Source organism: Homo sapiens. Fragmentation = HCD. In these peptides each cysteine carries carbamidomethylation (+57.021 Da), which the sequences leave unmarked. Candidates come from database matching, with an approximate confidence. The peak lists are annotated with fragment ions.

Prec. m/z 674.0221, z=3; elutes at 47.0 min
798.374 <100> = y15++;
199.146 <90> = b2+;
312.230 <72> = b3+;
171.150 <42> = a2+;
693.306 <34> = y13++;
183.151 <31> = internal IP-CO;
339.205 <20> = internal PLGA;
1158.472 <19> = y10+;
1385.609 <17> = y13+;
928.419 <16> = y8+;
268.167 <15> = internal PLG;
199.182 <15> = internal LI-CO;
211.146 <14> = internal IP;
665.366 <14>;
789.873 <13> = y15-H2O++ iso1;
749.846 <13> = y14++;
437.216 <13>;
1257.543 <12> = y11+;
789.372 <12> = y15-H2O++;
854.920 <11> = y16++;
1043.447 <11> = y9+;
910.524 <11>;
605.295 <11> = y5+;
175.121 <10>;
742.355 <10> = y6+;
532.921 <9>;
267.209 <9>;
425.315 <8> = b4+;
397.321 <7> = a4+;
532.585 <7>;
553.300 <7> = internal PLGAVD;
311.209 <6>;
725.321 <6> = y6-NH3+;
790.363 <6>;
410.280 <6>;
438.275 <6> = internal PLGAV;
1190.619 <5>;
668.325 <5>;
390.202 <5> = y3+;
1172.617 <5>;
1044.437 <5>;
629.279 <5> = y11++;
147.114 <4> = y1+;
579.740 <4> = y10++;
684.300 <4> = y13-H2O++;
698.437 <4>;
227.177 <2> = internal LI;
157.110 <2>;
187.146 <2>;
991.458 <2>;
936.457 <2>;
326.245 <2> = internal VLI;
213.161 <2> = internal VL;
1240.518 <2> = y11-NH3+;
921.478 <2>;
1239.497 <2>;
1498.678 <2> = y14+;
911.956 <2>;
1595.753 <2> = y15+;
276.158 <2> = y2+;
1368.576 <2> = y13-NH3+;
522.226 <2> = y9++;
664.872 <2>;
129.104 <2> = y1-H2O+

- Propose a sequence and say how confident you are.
  VVLIPLGAVDDGEHSQNEK
ID confidence: high
Competing matches: -

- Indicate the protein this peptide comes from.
  Beta-Ala-His dipeptidase (CNDP1, Q96KN2), residues 465 to 483.

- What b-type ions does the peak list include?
  b2, b3 and b4.

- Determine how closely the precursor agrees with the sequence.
  The m/z calculates to 674.0164, so the error is +8.5 ppm.

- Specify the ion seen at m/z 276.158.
  The ion at m/z 276.158 is y2+, corresponding to the last 2 residues (EK), charge 1+.